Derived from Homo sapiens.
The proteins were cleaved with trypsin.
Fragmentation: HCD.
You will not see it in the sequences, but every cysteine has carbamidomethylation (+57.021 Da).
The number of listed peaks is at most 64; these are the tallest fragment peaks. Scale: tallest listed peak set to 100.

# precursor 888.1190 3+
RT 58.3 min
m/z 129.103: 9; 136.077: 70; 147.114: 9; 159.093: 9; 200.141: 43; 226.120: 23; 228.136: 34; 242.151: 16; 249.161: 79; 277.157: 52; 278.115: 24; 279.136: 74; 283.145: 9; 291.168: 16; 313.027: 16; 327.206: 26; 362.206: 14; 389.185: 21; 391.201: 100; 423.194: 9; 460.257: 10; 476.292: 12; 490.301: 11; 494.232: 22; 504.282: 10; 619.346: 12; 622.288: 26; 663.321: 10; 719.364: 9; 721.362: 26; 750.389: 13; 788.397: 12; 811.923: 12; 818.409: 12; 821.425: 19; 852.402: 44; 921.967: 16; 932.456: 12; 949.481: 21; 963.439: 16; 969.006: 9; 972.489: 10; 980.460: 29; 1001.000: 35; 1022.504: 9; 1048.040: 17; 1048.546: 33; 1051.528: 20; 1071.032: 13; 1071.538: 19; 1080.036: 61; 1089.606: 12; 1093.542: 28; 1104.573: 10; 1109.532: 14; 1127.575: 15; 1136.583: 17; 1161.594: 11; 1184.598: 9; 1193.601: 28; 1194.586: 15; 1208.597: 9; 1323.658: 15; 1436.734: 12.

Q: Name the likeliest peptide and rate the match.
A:
1. IYNLGTGTGYSVLQM[Oxidation]VQAMEKASGK - near certain

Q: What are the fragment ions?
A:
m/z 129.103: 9 y1-H2O; 136.077: 70 Imm-Y; 147.114: 9 y1; 159.093: 9 none; 200.141: 43 int KA; 226.120: 23 none; 228.136: 34 int NL; 242.151: 16 int LQ; 249.161: 79 a2; 277.157: 52 b2; 278.115: 24 int YN; 279.136: 74 none; 283.145: 9 none; 291.168: 16 y3; 313.027: 16 none; 327.206: 26 none; 362.206: 14 y4; 389.185: 21 int LQM[Oxidation]; 391.201: 100 b3; 423.194: 9 none; 460.257: 10 none; 476.292: 12 a4; 490.301: 11 y5; 494.232: 22 none; 504.282: 10 b4; 619.346: 12 y6; 622.288: 26 none; 663.321: 10 none; 719.364: 9 none; 721.362: 26 none; 750.389: 13 y7; 788.397: 12 none; 811.923: 12 y15++; 818.409: 12 none; 821.425: 19 y8; 852.402: 44 none; 921.967: 16 y17++; 932.456: 12 y9-NH3; 949.481: 21 y9; 963.439: 16 none; 969.006: 9 y19-CH4SO++; 972.489: 10 y18++; 980.460: 29 none; 1001.000: 35 y19++; 1022.504: 9 b10-H2O; 1048.040: 17 y21-CH4SO++; 1048.546: 33 y10; 1051.528: 20 y20++; 1071.032: 13 y21-H2O++; 1071.538: 19 y21-H2O++ isotope; 1080.036: 61 y21++; 1089.606: 12 none; 1093.542: 28 none; 1104.573: 10 y22-CH4SO++; 1109.532: 14 b11-H2O; 1127.575: 15 y22-H2O++; 1136.583: 17 y22++; 1161.594: 11 y23-CH4SO++; 1184.598: 9 y23-H2O++; 1193.601: 28 y23++; 1194.586: 15 none; 1208.597: 9 b12-H2O; 1323.658: 15 y12; 1436.734: 12 y13.